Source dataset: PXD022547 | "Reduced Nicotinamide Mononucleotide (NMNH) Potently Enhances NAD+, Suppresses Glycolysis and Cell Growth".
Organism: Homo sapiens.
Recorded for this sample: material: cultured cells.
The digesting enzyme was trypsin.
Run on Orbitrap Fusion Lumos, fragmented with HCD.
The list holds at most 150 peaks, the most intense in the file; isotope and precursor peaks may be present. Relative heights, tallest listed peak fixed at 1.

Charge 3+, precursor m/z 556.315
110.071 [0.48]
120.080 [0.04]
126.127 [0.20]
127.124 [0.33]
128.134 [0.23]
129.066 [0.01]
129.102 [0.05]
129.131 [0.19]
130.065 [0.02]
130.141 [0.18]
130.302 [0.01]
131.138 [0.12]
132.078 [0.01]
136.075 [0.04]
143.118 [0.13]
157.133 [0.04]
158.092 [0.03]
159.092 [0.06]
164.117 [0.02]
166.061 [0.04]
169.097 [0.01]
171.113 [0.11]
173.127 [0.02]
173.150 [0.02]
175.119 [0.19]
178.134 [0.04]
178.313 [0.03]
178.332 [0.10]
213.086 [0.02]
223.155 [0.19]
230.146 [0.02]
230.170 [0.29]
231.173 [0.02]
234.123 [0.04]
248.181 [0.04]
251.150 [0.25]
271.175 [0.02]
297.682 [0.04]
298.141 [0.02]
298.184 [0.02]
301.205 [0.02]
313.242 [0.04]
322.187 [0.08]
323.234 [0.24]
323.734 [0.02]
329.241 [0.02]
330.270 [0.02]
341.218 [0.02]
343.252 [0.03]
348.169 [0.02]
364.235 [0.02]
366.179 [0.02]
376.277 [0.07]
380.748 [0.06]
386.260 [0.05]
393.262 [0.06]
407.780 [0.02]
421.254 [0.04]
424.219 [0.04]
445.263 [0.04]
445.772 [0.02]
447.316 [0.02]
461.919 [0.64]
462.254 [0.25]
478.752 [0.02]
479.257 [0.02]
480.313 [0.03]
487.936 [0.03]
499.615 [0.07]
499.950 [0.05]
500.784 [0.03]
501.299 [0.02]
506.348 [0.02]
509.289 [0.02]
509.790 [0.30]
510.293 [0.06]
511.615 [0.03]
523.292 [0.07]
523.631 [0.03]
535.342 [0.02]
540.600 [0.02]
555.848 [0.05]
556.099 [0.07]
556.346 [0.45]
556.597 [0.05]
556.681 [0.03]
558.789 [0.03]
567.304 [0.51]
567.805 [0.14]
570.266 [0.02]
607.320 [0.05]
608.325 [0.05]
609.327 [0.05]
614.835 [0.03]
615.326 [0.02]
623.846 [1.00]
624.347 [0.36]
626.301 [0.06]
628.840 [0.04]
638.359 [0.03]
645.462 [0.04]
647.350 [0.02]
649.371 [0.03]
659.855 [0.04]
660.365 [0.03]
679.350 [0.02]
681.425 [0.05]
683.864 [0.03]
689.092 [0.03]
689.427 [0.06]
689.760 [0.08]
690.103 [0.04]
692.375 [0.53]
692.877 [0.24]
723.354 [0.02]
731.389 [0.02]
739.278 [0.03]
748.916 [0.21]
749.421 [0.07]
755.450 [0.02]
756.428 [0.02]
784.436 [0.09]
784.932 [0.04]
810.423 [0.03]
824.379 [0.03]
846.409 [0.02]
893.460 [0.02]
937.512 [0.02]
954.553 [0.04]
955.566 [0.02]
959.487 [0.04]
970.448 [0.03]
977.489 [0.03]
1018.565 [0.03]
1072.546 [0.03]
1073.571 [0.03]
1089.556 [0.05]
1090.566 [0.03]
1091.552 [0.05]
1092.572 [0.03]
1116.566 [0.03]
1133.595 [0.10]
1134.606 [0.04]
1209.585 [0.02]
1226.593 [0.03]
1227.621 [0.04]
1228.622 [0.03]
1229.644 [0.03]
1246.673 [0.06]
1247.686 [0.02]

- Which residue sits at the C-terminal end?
  R, that is, arginine.

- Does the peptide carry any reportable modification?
  Yes, record a TMT 6/10/11-plex tag on K10.

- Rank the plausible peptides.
  VALHLDEEDK(+229.16)LR - firm, 99%

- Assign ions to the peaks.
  [(110.07, "imm H"), (126.13, "reporter ion"), (127.12, "reporter ion"), (128.13, "reporter ion"), (129.13, "reporter ion"), (130.14, "reporter ion"), (131.14, "reporter ion"), (143.12, "a2+"), (158.09, "y1-NH3+"), (171.11, "b2+"), (175.12, "y1+"), (223.16, "int(LH-CO)"), (230.17, "tag ion"), (231.17, "tag ion iso1"), (251.15, "int(LH)"), (271.18, "y2-NH3+"), (322.19, "int(ALH)"), (323.23, "y3++"), (323.73, "y3++ iso1"), (364.24, "int(LHL)"), (366.18, "int(HLD)"), (380.75, "y4++"), (393.26, "a4+"), (421.25, "b4+"), (461.92, "y9+++"), (462.25, "y9+++ iso1"), (479.26, "int(LHLD)"), (499.62, "y10+++"), (499.95, "y10+++ iso1"), (500.78, "y6-H2O++"), (509.79, "y6++"), (510.29, "y6++ iso1"), (523.29, "y11+++"), (558.79, "y7-NH3++"), (567.30, "y7++"), (567.81, "y7++ iso1"), (614.84, "y8-H2O++"), (615.33, "y8-NH3++"), (623.85, "y8++"), (624.35, "y8++ iso1"), (645.46, "y3+"), (649.37, "b6+"), (683.86, "y9-NH3++"), (692.38, "y9++"), (692.88, "y9++ iso1"), (748.92, "y10++"), (749.42, "y10++ iso1"), (784.44, "y11++"), (784.93, "y11++ iso1"), (1018.57, "y6+"), (1116.57, "y7-NH3+"), (1133.60, "y7+"), (1134.61, "y7+ iso1")]